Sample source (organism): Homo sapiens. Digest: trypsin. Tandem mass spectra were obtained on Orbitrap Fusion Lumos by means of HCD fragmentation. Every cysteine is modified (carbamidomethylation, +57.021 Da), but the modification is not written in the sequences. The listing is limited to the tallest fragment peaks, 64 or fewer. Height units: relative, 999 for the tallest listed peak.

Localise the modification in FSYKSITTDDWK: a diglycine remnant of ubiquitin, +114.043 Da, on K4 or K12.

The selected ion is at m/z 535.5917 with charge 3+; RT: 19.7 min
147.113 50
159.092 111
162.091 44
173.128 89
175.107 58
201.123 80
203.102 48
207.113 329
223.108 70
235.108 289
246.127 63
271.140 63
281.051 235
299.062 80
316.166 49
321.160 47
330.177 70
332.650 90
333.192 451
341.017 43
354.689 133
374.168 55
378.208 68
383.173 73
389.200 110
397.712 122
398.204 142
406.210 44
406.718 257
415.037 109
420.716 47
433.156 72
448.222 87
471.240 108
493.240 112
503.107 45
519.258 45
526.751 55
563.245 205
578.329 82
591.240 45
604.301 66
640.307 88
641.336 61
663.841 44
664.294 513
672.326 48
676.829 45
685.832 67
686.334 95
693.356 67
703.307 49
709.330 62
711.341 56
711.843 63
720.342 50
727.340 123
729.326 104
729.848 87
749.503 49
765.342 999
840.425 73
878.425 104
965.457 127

K4 fits y2 at 333.192, y4 at 563.245 and y6 at 765.342; the alternative, K12, fails to. The position is K4, as in FSYK(+114.04)SITTDDWK.

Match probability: 0.99
Assignments:
147.113: y1
159.092: immonium W
173.128: int. SI-CO
175.107: int. TT-CO
201.123: int. SI
203.102: int. TT
207.113: a2
235.108: b2
316.166: y2-NH3
330.177: int. K(+114.04)S
332.650: y5²⁺
333.192: y2
374.168: y6-H2O²⁺
383.173: y6²⁺
406.210: int. YK(+114.04)
420.716: b6²⁺
433.156: int. TTDD
448.222: y3
471.240: b7²⁺
493.240: int. SYK(+114.04)
563.245: y4
604.301: y9²⁺
640.307: b4
664.294: y5
676.829: y10-H2O²⁺
685.832: y10²⁺
686.334: y10²⁺ iso1
709.330: b5-H2O
720.342: y11-H2O²⁺
727.340: b5
765.342: y6
840.425: b6
878.425: y7
965.457: y8